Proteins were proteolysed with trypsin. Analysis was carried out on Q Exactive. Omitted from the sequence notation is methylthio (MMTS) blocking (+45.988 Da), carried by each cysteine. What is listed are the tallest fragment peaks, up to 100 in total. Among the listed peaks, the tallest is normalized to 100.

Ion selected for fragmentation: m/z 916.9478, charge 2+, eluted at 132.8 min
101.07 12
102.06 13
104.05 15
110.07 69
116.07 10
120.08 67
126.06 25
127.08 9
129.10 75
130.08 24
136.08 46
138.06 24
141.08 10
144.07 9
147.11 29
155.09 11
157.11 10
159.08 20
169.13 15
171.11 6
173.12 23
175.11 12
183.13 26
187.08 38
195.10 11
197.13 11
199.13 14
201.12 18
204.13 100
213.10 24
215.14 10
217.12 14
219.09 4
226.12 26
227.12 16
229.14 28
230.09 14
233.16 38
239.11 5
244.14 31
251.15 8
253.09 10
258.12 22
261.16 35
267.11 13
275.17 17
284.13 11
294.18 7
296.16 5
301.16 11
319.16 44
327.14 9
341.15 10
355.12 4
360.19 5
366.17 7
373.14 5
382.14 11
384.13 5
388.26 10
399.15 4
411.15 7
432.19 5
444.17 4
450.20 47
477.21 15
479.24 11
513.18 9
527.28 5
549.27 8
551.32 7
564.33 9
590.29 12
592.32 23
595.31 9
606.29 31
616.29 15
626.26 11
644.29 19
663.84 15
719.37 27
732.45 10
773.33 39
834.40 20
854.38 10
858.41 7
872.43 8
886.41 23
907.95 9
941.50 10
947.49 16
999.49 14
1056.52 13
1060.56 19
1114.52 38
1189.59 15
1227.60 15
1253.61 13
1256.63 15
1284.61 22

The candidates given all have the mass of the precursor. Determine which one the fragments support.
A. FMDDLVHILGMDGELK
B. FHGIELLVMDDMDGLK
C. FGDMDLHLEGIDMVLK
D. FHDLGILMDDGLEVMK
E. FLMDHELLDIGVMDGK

E fits best.

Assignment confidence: secure
Explained peaks: 102.06 is imm(E); 104.05 is imm(M); 110.07 is imm(H); 120.08 is imm(F); 233.16 is a2; 261.16 is b2; 319.16 is y3; 382.14 is internal-DHE; 384.13 is internal-MDH; 432.19 is y4-H2O; 450.20 is y4; 513.18 is internal-MDHE; 549.27 is y5; 595.31 is y11++; 606.29 is y6; 616.29 is a5; 626.26 is b5-H2O; 644.29 is b5; 663.84 is y12++; 719.37 is y7; 773.33 is b6; 834.40 is y8; 858.41 is a7; 886.41 is b7; 907.95 is precursor-H2O++; 947.49 is y9; 999.49 is b8; 1060.56 is y10; 1114.52 is b9; 1189.59 is y11; 1227.60 is b10; 1256.63 is a11; 1284.61 is b11